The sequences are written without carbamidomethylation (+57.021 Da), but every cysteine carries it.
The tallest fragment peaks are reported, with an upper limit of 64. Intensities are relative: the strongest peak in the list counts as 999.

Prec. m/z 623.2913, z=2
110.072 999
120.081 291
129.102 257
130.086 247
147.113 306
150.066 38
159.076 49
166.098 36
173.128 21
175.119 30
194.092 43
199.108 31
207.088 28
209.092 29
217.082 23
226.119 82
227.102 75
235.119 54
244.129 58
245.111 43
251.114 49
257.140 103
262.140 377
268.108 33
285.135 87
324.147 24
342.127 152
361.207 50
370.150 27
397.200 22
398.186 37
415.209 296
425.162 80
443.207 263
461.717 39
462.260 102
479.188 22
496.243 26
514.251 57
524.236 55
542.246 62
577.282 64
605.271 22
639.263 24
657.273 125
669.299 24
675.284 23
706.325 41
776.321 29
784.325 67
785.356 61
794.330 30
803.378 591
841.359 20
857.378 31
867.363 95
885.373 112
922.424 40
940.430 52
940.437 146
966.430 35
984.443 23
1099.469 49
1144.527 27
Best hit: TGFHPEDTVDK
ID confidence: very high, 99%
Competing matches: none
Mods: none
Elemental formula: C54H80N14O20
Mass error: +0.6 ppm
Observed mass: 1244.568 Da
Peak assignments:
110.072 → Imm-H
803.378 → y7+
262.140 → y2+
147.113 → y1+
415.209 → a4+
120.081 → Imm-F
443.207 → b4+
129.102 → y1-H2O+
130.086 → y1-NH3+
342.127 → int PED
940.437 → y8+
657.273 → int PEDTVD
885.373 → b8+
257.140 → int FH-CO
462.260 → y4+
867.363 → b8-H2O+
285.135 → int FH
227.102 → int PE
784.325 → b7+
577.282 → y5+
542.246 → int PEDTV
244.129 → y2-H2O+
235.119 → int HP
361.207 → y3+
159.076 → b2+
1099.469 → b10+
245.111 → y2-NH3+
706.325 → y6+
922.424 → y8-H2O+
461.717 → y8-H2O++
966.430 → b9-H2O+
857.378 → a8+
199.108 → int PE-CO
209.092 → int PE-H2O
1144.527 → y10+
669.299 → b6+
984.443 → b9+
217.082 → int DT
479.188 → int HPED

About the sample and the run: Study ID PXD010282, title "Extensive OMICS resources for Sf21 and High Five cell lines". The study's record names Spodoptera frugiperda and Trichoplusia ni. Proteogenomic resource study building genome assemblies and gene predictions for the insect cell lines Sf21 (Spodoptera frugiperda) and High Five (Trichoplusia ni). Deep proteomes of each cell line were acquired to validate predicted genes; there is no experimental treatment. Recorded for this sample: strain: Sf21; material: cells; extract: tryptic peptides, high pH reversed-phase prefractionated; method: MaxQuant Andromeda peak list, HCD FTMS. The protease here was trypsin. Multiply charged fragments may be listed at their singly charged m/z, since the data were charge-deconvoluted.